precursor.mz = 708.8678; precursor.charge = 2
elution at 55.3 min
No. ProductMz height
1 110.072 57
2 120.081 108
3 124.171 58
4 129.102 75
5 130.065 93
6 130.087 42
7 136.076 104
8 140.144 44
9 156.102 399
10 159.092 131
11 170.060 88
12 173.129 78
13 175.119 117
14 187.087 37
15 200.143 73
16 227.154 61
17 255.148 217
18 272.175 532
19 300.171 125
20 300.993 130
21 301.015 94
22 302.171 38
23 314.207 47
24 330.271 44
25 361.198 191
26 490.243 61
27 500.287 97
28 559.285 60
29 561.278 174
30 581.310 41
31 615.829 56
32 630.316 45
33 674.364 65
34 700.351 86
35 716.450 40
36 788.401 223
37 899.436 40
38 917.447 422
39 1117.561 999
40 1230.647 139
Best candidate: WIK(lac)ENIAEWR, good
PTMs: lactylation on K3
Molecular formula: C66H97N17O18
Bonds covered: 9 of 9
Peak annotations: 159.09 = immonium W | 175.12 = y(1) | 272.18 = a(2) | 300.17 = b(2) | 314.21 = internal IK(lac) | 361.20 = y(2) | 490.24 = y(3) | 500.29 = b(3) | 559.29 = y(8)^2+ | 561.28 = y(4) | 615.83 = y(9)^2+ | 674.36 = y(5) | 700.35 = prec-NH3^2+ | 788.40 = y(6) | 899.44 = y(7)-H2O | 917.45 = y(7) | 1117.56 = y(8) | 1230.65 = y(9)

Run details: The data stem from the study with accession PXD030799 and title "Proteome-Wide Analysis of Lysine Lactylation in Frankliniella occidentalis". Sampled organism(s): Frankliniella sp. BIOUG14947-G11. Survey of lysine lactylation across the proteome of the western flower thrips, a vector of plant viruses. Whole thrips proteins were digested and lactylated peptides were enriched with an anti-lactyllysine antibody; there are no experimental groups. Recorded for this sample: material: whole insect; extract: anti-lactyllysine immunoaffinity enrichment. Digestion was done with trypsin. Mass spectrometer Q Exactive HF, fragmentation HCD.